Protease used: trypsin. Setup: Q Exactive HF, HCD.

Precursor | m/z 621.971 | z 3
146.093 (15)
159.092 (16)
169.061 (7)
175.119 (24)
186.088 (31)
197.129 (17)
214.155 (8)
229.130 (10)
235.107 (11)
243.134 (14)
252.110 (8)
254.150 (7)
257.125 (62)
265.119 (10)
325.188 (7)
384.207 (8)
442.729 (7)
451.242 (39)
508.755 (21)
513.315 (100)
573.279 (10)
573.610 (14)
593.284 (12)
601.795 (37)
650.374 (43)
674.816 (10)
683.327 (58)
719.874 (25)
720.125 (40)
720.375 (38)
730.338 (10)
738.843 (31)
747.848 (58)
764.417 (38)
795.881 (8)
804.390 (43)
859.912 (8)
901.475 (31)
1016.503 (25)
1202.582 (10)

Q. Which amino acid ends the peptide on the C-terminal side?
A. Arginine (R).

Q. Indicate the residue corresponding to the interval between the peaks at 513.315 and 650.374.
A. Here the gap is 137.059, a match for histidine (H) with its residue mass of 137.059.

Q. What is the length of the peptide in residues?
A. Length: 15 residues.

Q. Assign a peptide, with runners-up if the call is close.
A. AGQIEYWDHNHPQLR
Assignment confidence: 0.99
Other possibilities: -

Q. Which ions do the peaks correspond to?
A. y1 175.119, y4 513.315, y5 650.374, y6 764.417, y7 901.475, y7++ 451.242, y8 1016.503, y8++ 508.755, y9 1202.582, y9++ 601.795, y10++ 683.327, y11++ 747.848, y12++ 804.390, b3 257.125, y7-NH3++ 442.729, y9-NH3++ 593.284, y10-NH3++ 674.816, y11-H2O++ 738.843, y12-NH3++ 795.881, y13-NH3++ 859.912, a3 229.130, int. GQ 186.088, int. IE 243.134, int. HN 252.110, imm. W 159.092

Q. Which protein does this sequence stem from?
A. 12S seed storage protein CRC (CRC, Q96318), residues 55 to 69 (not unique: other genes encoding it, 2).

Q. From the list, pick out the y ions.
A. y1, y4, y5, y6, y7, y8, y9, y10, y11 and y12.